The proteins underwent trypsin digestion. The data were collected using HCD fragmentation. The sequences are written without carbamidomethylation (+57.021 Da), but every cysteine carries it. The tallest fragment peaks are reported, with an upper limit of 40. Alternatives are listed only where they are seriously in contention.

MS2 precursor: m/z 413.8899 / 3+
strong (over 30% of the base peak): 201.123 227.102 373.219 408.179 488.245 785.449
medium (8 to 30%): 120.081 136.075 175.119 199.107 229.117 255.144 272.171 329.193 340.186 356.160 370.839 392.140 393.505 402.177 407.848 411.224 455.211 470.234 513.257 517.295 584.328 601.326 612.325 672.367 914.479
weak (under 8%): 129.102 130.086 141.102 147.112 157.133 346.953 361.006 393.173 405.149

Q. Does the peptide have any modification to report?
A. No reportable modification.

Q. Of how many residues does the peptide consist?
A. Residues: 11.

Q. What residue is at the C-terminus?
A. Arginine, i.e. R.

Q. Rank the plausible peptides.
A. DLPELALDTPR, 99%

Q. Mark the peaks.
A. 175.12 (y1) | 199.11 (int TP) | 201.12 (a2) | 227.10 (int PE) | 229.12 (b2) | 255.14 (y2-17) | 272.17 (y2) | 340.19 (int LPE) | 373.22 (y3) | 411.22 (int PELA) | 455.21 (b4) | 470.23 (y4-18) | 488.25 (y4) | 601.33 (y5) | 672.37 (y6) | 785.45 (y7) | 914.48 (y8)

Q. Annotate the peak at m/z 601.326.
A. The ion at m/z 601.326 is y5, corresponding to the last 5 residues (LDTPR), charge 1+.

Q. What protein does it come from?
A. Programmed cell death protein 4 (PDCD4, Q53EL6), residues 246 to 256.

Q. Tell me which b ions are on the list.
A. b2 and b4.

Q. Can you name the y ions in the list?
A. y1, y2, y3, y4, y5, y6, y7 and y8.